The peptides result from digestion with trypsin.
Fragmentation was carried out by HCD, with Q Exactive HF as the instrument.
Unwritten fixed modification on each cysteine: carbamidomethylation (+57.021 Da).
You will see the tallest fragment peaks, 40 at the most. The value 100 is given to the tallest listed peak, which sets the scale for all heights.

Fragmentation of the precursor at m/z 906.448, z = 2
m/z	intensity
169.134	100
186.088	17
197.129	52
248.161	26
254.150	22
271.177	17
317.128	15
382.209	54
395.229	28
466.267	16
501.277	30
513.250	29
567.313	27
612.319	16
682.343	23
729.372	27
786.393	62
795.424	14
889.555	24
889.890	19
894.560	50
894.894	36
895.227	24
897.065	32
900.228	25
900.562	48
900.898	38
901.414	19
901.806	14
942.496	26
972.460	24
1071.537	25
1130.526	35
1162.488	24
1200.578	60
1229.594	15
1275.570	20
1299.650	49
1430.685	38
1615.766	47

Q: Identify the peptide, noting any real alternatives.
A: {"PVGQMVEEFLDTAFTK": "99%"}

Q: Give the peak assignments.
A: 169.13 -> a2, 186.09 -> int GQ, 197.13 -> b2, 248.16 -> y2, 254.15 -> b3, 317.13 -> int GQM, 382.21 -> b4, 395.23 -> y3, 466.27 -> y4, 513.25 -> b5, 567.31 -> y5, 612.32 -> b6, 682.34 -> y6, 795.42 -> y7, 942.50 -> y8, 1071.54 -> y9, 1200.58 -> y10, 1299.65 -> y11, 1430.69 -> y12, 1615.77 -> y14

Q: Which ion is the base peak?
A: The peak at m/z 169.134 is a2: the first 2 residues (PV), charge 1+, minus CO.

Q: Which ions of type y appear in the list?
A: y2, y3, y4, y5, y6, y7, y8, y9, y10, y11, y12 and y14.